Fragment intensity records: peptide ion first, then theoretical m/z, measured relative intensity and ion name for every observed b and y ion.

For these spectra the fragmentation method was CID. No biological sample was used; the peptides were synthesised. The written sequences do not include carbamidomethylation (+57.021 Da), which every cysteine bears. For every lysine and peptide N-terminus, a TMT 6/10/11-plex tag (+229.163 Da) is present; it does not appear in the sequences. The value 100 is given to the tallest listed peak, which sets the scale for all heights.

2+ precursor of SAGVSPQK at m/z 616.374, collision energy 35
mz:601.387 ab:100 (y3)
mz:688.419 ab:70 (y4)
mz:544.329 ab:59 (b4)
mz:631.361 ab:47 (b5)
mz:445.261 ab:32 (b3)
mz:844.509 ab:30 (y6)
mz:376.276 ab:29 (y1)
mz:915.546 ab:21 (y7)
mz:317.202 ab:18 (b1)
mz:388.239 ab:15 (b2)
mz:856.473 ab:12 (b7)
mz:787.488 ab:9 (y5)
mz:504.334 ab:8 (y2)
mz:728.414 ab:3 (b6)
mz:344.713 ab:1 (y4^2+)
mz:458.277 ab:1 (y7^2+)

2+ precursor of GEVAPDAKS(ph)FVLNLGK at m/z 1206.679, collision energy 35
mz:798.419 ab:100 (b6)
mz:1019.645 ab:87 (y7)
mz:1186.643 ab:71 (y8)
mz:865.486 ab:63 (y11^2+)
mz:999.065 ab:62 (y14^2+)
mz:376.276 ab:61 (y1)
mz:586.340 ab:61 (b4)
mz:773.508 ab:56 (y5)
mz:949.531 ab:52 (y13^2+)
mz:1614.938 ab:48 (y10)
mz:416.234 ab:35 (b2)
mz:515.303 ab:35 (b3)
mz:1729.965 ab:34 (y11)
mz:933.992 ab:30 (b13^2+)
mz:1393.713 ab:30 (b9)
mz:990.534 ab:29 (b14^2+)
mz:872.577 ab:28 (y6)
mz:807.973 ab:26 (y10^2+)
mz:914.013 ab:25 (y12^2+)
mz:770.894 ab:24 (b10^2+)
mz:869.457 ab:23 (b7)
mz:1752.934 ab:23 (b12)
mz:1827.018 ab:22 (y12)
mz:683.393 ab:20 (b5)
mz:433.297 ab:18 (y2)
mz:660.424 ab:18 (y4)
mz:1063.587 ab:17 (y15^2+)
mz:1226.714 ab:16 (b8)
mz:613.861 ab:15 (b8^2+)
mz:876.971 ab:14 (b12^2+)
mz:1866.977 ab:14 (b13)
mz:772.454 ab:13 (y9^2+)
mz:546.381 ab:12 (y3)
mz:1639.850 ab:12 (b11)
mz:593.825 ab:7 (y8^2+)
mz:697.360 ab:6 (b9^2+)
mz:820.428 ab:6 (b11^2+)
mz:1540.781 ab:5 (b10)
mz:1543.901 ab:5 (y9)
mz:1980.061 ab:4 (b14)
mz:1997.124 ab:4 (y14)
mz:1898.055 ab:2 (y13)

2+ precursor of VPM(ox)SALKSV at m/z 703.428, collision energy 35
mz:1077.618 ab:100 (y8)
mz:329.239 ab:66 (b1)
mz:539.312 ab:32 (y8^2+)
mz:601.373 ab:17 (b7^2+)
mz:562.376 ab:11 (y3)
mz:644.889 ab:10 (b8^2+)
mz:675.460 ab:8 (y4)
mz:833.529 ab:7 (y6)
mz:746.497 ab:4 (y5)
mz:731.396 ab:3 (b5)
mz:844.480 ab:3 (b6)
mz:660.359 ab:1 (b4)
mz:980.565 ab:1 (y7)

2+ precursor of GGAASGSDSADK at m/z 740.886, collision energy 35
mz:1105.496 ab:100 (b11)
mz:376.276 ab:80 (y1)
mz:832.400 ab:76 (b8)
mz:649.372 ab:73 (y4)
mz:995.484 ab:16 (y8)
mz:415.250 ab:15 (b3)
mz:486.287 ab:15 (b4)
mz:573.319 ab:12 (b5)
mz:717.373 ab:12 (b7)
mz:908.452 ab:12 (y7)
mz:990.469 ab:9 (b10)
mz:1066.521 ab:8 (y9)
mz:630.341 ab:7 (b6)
mz:851.431 ab:7 (y6)
mz:491.303 ab:6 (y2)
mz:764.399 ab:5 (y5)
mz:1194.580 ab:5 (y11)
mz:287.192 ab:4 (b1)
mz:344.213 ab:4 (b2)
mz:562.340 ab:4 (y3)
mz:919.432 ab:4 (b9)
mz:597.794 ab:3 (y11^2+)
mz:1137.558 ab:3 (y10)
mz:498.246 ab:1 (y8^2+)

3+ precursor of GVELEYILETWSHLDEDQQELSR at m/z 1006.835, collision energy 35
mz:1130.055 ab:100 (b17^2+)
mz:1119.491 ab:95 (y9)
mz:920.493 ab:84 (b6)
mz:760.395 ab:83 (y6)
mz:872.400 ab:83 (y14^2+)
mz:1232.575 ab:65 (y10)
mz:1033.577 ab:58 (b7)
mz:950.506 ab:56 (b14^2+)
mz:1369.634 ab:48 (y11)
mz:757.429 ab:47 (b5)
mz:1456.666 ab:45 (y12)
mz:1376.751 ab:40 (b10)
mz:875.422 ab:38 (y7)
mz:821.876 ab:36 (y13^2+)
mz:1275.703 ab:36 (b9)
mz:1131.537 ab:35 (y18^2+)
mz:1072.541 ab:34 (b16^2+)
mz:1146.661 ab:34 (b8)
mz:728.837 ab:26 (y12^2+)
mz:685.321 ab:25 (y11^2+)
mz:893.964 ab:23 (b13^2+)
mz:936.922 ab:23 (y15^2+)
mz:515.303 ab:21 (b3)
mz:1649.862 ab:19 (b12)
mz:504.278 ab:18 (y4)
mz:1642.746 ab:18 (y13)
mz:1322.634 ab:16 (b20^2+)
mz:560.249 ab:13 (y9^2+)
mz:1743.793 ab:12 (y14)
mz:632.336 ab:10 (y5)
mz:1196.059 ab:10 (y19^2+)
mz:375.235 ab:9 (y3)
mz:628.387 ab:9 (b4)
mz:1194.084 ab:8 (b18^2+)
mz:1379.177 ab:8 (b21^2+)
mz:1872.836 ab:8 (y15)
mz:386.260 ab:6 (b2)
mz:616.791 ab:5 (y10^2+)
mz:1050.006 ab:5 (y17^2+)
mz:1422.693 ab:5 (b22^2+)
mz:1252.601 ab:4 (y20^2+)
mz:1366.656 ab:4 (y22^2+)
mz:1562.830 ab:4 (b11)
mz:287.192 ab:3 (b1)
mz:438.215 ab:1 (y7^2+)
mz:1985.920 ab:1 (y16)

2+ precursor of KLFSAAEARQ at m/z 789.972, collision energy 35
mz:716.937 ab:100 (b9^2+)
mz:1205.729 ab:53 (b7)
mz:374.215 ab:29 (y3)
mz:587.428 ab:22 (b1)
mz:603.368 ab:21 (b7^2+)
mz:992.516 ab:18 (y9)
mz:732.363 ab:13 (y7)
mz:638.887 ab:12 (b8^2+)
mz:879.432 ab:11 (y8)
mz:538.847 ab:9 (b6^2+)
mz:847.581 ab:9 (b3)
mz:1076.687 ab:9 (b6)
mz:503.257 ab:8 (y4)
mz:700.512 ab:8 (b2)
mz:645.331 ab:6 (y6)
mz:1276.767 ab:6 (b8)
mz:1005.650 ab:5 (b5)
mz:934.613 ab:4 (b4)
mz:574.294 ab:3 (y5)
mz:1432.868 ab:2 (b9)
mz:303.178 ab:1 (y2)

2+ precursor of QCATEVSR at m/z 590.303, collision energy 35
mz:819.387 ab:100 (b5)
mz:361.219 ab:50 (y3)
mz:822.377 ab:47 (y7)
mz:918.455 ab:41 (b6)
mz:1005.487 ab:31 (b7)
mz:490.262 ab:25 (y4)
mz:518.259 ab:25 (b2)
mz:358.229 ab:22 (b1)
mz:662.347 ab:19 (y6)
mz:690.344 ab:19 (b4)
mz:175.119 ab:12 (y1)
mz:245.635 ab:9 (y4^2+)
mz:262.151 ab:6 (y2)

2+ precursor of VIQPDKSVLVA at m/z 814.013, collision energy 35
mz:719.955 ab:100 (b9^2+)
mz:769.490 ab:72 (b10^2+)
mz:663.413 ab:45 (b8^2+)
mz:782.461 ab:30 (b5)
mz:570.381 ab:29 (b3)
mz:1057.646 ab:27 (y8)
mz:845.566 ab:21 (y6)
mz:613.879 ab:18 (b7^2+)
mz:649.898 ab:17 (y10^2+)
mz:442.323 ab:14 (b2)
mz:1185.704 ab:7 (y9)
mz:960.593 ab:1 (y7)

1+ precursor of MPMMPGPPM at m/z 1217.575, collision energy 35
mz:720.344 ab:100 (b4)
mz:857.372 ab:37 (y8)
mz:498.238 ab:31 (y5)
mz:589.304 ab:31 (b3)
mz:874.419 ab:30 (b6)
mz:1068.524 ab:12 (b8)
mz:629.279 ab:9 (y6)
mz:361.211 ab:8 (b1)
mz:344.164 ab:4 (y3)
mz:458.263 ab:4 (b2)
mz:817.397 ab:4 (b5)
mz:971.471 ab:3 (b7)
mz:401.185 ab:2 (y4)

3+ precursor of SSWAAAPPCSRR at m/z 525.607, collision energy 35
mz:386.698 ab:100 (y6^2+)
mz:803.425 ab:70 (b6)
mz:732.388 ab:59 (b5)
mz:661.351 ab:41 (b4)
mz:700.851 ab:26 (b11^2+)
mz:772.388 ab:24 (y6)
mz:422.216 ab:20 (y7^2+)
mz:675.336 ab:18 (y5)
mz:175.119 ab:12 (y1)
mz:331.220 ab:11 (y2)
mz:338.171 ab:11 (y5^2+)
mz:457.735 ab:9 (y8^2+)
mz:493.253 ab:9 (y9^2+)
mz:590.314 ab:9 (b3)
mz:629.809 ab:9 (y11^2+)
mz:317.202 ab:6 (b1)
mz:404.234 ab:6 (b2)
mz:578.283 ab:5 (y4)
mz:586.293 ab:5 (y10^2+)
mz:289.645 ab:3 (y4^2+)
mz:418.252 ab:3 (y3)
mz:843.425 ab:2 (y7)

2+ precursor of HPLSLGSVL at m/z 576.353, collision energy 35
mz:461.271 ab:100 (b7^2+)
mz:417.755 ab:63 (b6^2+)
mz:510.806 ab:63 (b8^2+)
mz:488.308 ab:44 (y5)
mz:367.229 ab:26 (b1)
mz:777.482 ab:22 (b5)
mz:664.398 ab:19 (b4)
mz:785.477 ab:19 (y8)
mz:921.536 ab:19 (b7)
mz:389.245 ab:11 (b5^2+)
mz:834.503 ab:11 (b6)
mz:231.170 ab:7 (y2)
mz:332.703 ab:7 (b4^2+)
mz:375.224 ab:7 (y4)
mz:464.282 ab:4 (b2)